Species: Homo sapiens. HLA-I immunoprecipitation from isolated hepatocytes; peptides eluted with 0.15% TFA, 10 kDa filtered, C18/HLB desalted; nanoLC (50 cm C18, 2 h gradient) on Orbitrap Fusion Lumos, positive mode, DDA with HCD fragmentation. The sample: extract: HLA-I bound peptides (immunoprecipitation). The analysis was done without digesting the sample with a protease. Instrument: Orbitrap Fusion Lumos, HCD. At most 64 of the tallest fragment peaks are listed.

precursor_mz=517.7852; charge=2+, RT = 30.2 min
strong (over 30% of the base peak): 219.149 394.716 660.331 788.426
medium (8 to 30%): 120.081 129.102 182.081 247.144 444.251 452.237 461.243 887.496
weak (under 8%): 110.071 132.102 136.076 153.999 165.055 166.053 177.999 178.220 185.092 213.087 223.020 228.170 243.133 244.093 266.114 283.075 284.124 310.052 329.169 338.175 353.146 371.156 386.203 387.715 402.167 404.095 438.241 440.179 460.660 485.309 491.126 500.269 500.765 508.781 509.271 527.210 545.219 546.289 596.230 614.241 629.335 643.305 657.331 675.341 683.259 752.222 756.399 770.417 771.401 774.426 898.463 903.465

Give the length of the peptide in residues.
Length: 8 residues.

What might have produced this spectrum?
FVKNREEL (confidence 99%)

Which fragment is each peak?
120.081 → F immonium
132.102 → y1
219.149 → a2
228.170 → int. VK
243.133 → y2-H2O
247.144 → b2
386.203 → y6-NH3^2+
387.715 → b6^2+
394.716 → y6^2+
444.251 → y7^2+
452.237 → b7^2+
508.781 → p-H2O^2+
509.271 → p-NH3^2+
546.289 → y4
643.305 → y5-NH3
660.331 → y5
770.417 → y6-H2O
771.401 → y6-NH3
774.426 → b6
788.426 → y6
887.496 → y7
903.465 → b7